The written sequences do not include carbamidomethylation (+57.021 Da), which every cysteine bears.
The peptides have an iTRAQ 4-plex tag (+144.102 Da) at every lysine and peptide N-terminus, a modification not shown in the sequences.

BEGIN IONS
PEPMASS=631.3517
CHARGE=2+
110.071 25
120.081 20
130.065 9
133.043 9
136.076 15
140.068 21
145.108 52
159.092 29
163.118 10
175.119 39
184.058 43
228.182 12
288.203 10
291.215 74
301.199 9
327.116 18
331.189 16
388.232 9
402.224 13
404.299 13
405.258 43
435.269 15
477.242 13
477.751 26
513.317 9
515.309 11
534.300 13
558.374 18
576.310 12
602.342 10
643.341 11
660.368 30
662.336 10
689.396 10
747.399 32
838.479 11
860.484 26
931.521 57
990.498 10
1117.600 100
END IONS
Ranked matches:
1) WALSPSSTLR, probability 0.99
Mods: only the fixed ones
Formula: C54[13C]3H92N15[15N]O16
Error: -4.7 ppm
Intensity explained: 37%
Backbone bonds with an ion: 6 of 9
Protein's organism: Mus musculus
Order taken from the database: P5-T8
Annotation: whole tag 145.108 | imm. W 159.092 | y1 175.119 | y2 288.203 | b1 331.189 | b2 402.224 | b3 515.309 | b4 602.342 | y6-NH3 643.341 | y6 660.368 | y7 747.399 | y8 860.484 | y9 931.521

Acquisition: The sample material stems from Mus musculus. enzyme=trypsin. The instrument was Q Exactive.